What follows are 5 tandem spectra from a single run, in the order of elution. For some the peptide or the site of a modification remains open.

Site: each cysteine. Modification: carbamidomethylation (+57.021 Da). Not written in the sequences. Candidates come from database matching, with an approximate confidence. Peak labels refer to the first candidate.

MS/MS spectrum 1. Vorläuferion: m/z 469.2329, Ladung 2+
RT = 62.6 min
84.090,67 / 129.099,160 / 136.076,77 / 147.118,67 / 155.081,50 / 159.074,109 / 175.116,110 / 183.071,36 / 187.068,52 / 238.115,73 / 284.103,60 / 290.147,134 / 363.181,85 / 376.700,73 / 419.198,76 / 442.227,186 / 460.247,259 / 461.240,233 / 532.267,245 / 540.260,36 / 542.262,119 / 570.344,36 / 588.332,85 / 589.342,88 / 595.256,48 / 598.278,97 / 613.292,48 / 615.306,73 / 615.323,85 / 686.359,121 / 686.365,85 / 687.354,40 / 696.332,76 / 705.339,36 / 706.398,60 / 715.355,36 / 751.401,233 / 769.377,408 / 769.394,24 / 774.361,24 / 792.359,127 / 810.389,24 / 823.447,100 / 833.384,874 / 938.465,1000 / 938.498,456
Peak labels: [(460.247, "y4+"), (751.401, "y6+"), (442.227, "y4-H2O+"), (159.074, "a2+"), (588.332, "y5+"), (363.181, "y3+"), (136.076, "imm(Y)"), (187.068, "b2+")]
Leading candidate: DAYKPSEK (confidence 70%)

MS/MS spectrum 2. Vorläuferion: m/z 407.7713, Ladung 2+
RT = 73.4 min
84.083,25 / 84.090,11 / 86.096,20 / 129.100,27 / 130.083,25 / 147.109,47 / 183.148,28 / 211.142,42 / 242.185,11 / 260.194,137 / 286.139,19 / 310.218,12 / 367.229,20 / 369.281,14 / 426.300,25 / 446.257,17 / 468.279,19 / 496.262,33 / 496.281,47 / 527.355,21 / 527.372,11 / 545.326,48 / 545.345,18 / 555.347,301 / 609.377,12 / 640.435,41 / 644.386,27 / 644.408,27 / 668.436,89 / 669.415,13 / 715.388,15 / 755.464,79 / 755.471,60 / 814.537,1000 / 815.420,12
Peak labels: no assignments
Leading candidate: no confident match

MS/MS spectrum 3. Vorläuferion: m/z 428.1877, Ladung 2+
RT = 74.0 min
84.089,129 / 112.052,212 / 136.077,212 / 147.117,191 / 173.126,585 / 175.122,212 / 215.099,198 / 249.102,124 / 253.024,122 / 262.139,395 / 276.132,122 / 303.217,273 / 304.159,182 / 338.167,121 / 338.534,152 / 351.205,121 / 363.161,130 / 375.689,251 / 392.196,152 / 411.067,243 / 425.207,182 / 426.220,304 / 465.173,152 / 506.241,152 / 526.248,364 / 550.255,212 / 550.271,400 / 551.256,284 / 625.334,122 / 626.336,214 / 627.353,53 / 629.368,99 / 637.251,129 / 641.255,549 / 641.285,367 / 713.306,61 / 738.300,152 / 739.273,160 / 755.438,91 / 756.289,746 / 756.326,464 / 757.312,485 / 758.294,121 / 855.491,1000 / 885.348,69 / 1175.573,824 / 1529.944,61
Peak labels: no assignments
Leading candidate: no reliable match

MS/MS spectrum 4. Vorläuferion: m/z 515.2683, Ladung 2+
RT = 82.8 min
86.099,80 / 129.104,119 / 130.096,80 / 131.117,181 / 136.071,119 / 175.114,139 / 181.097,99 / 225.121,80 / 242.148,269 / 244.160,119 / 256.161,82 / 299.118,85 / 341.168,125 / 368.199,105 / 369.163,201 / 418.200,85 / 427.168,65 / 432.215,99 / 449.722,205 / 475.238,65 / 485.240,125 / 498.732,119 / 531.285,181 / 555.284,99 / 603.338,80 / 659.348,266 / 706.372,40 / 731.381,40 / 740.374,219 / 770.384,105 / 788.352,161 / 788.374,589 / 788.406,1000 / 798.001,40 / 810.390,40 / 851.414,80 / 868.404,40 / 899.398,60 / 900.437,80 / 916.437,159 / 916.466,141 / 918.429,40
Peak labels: [(788.374, "y6+"), (242.148, "b2+"), (659.348, "y5+"), (449.722, "y7-H2O++"), (531.285, "y4+"), (916.437, "y7+"), (175.114, "y1+"), (770.384, "y6-H2O+"), (432.215, "y3+"), (225.121, "b2-NH3+"), (899.398, "y7-NH3+")]
Leading candidate: IQEQVQER (confidence 95%)
Error: -2.9 ppm
Matched intensity: 35%
Order taken from the database: Q6-E7

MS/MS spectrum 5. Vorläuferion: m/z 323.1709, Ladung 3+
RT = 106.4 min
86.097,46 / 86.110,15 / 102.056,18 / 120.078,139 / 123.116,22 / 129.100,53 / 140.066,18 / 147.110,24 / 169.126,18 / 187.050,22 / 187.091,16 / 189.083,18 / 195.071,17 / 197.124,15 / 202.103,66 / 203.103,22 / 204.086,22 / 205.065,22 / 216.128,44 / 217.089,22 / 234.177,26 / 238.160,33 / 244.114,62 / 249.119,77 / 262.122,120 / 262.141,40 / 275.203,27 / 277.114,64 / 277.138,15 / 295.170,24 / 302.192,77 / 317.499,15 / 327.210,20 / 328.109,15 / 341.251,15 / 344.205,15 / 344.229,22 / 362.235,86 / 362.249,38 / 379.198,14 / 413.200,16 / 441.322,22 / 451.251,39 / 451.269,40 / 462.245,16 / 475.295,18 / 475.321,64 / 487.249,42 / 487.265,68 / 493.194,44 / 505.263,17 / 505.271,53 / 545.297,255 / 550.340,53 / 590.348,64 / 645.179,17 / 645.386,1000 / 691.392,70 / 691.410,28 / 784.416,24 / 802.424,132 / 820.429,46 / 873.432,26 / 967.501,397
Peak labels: [(967.501, "parent+"), (120.078, "imm(F)"), (802.424, "y7-H2O+"), (362.235, "y3+"), (249.119, "a2+"), (691.392, "y6+"), (277.114, "b2+"), (475.321, "y4+"), (590.348, "y5+"), (129.100, "y1-H2O+"), (86.097, "imm(L/I)"), (820.429, "y7+"), (493.194, "b4+"), (238.160, "y4++"), (275.203, "y2+"), (147.110, "y1+"), (344.229, "y3-H2O+"), (317.499, "parent-NH3+++")]
Leading candidate: FETDLSKK (confidence 95%)
Error: -11.7 ppm
Matched intensity: 35%
Taxon: Helicobacter pylori
Order taken from the database: none

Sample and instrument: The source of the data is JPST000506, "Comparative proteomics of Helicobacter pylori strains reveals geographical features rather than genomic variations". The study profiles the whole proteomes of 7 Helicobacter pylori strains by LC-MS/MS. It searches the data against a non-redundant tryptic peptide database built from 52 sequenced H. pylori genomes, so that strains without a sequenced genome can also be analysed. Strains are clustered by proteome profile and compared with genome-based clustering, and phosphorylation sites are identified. Recorded for this sample: organism: Helicobacter pylori. Enzyme used for proteolysis: trypsin.